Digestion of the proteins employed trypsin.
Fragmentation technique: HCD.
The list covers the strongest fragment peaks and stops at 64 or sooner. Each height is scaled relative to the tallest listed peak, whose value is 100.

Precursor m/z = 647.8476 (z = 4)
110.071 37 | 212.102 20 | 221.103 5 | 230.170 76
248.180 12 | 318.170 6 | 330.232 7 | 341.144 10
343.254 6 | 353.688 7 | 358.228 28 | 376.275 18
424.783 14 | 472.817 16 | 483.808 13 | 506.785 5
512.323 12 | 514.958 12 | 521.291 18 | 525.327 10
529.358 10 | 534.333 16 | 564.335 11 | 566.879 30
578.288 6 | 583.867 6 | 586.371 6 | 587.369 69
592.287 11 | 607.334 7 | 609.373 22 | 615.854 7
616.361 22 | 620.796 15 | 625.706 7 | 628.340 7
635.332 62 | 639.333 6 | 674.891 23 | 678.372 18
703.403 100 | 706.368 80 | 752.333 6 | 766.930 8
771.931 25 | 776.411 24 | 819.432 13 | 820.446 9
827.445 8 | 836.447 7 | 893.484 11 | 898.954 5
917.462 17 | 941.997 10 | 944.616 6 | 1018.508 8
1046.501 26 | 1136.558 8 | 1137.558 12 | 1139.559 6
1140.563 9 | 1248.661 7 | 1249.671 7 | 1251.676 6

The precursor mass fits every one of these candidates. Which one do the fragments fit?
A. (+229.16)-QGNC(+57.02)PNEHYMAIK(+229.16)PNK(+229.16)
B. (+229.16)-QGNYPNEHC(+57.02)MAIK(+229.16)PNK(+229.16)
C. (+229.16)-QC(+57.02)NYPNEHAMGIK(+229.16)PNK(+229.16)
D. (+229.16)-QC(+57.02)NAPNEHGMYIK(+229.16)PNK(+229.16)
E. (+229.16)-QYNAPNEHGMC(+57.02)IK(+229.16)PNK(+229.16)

Option E.

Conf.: 99%
Peaks accounted for: 703.403 [y8²⁺]; 706.368 [b4]; 230.170 [tag ion]; 587.369 [y3]; 635.332 [b3]; 110.071 [imm. H]; 358.228 [b1]; 1046.501 [b7]; 771.931 [y9²⁺]; 674.891 [y7²⁺]; 609.373 [y6²⁺]; 212.102 [int(PN)]; 521.291 [b2]; 376.275 [y1]; 678.372 [a4]; 917.462 [b6]; 472.817 [y4²⁺]; 620.796 [b9²⁺]; 514.958 [y9³⁺]; 893.484 [y11²⁺]; 592.287 [b8²⁺]; 529.358 [y5²⁺]; 341.144 [int(PNE)]; 941.997 [y12²⁺]; 1018.508 [a7]; 827.445 [y10-H2O²⁺]; 836.447 [y10²⁺]; 330.232 [a1]; 607.334 [a3]; 628.340 [y12³⁺]; 944.616 [y4]